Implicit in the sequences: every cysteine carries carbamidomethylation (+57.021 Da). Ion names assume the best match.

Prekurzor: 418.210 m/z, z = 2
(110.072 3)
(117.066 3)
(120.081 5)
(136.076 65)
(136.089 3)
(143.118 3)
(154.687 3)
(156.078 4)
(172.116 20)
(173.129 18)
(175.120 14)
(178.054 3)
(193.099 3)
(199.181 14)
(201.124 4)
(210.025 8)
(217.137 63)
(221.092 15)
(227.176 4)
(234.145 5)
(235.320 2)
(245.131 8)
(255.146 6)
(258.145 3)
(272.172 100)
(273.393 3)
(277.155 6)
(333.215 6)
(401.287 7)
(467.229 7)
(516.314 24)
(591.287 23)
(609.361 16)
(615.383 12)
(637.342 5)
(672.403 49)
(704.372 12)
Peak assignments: y1 +R (175.120); y2 +P (272.172); y5 +GFD (591.287); y6 +L (704.372); b2 +ML (245.131); y2-NH3 (255.146); a2 (217.137); Imm-F (120.081)
First choice: MLGFDPR - 95%
Modifications: none; Theoretical neutral mass: 834.4058 Da; Organism: Homo sapiens; Neutral mass: 834.405 Da; Termini: one end was not made by the enzyme; Order not fixed by the main ion series: G3-D5

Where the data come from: Organism(s): Homo sapiens. The enzyme used for digestion was trypsin. Spectrometer: LTQ Orbitrap Elite. Fragment m/z values are singly charged equivalents where a charge could be assigned, and as recorded otherwise.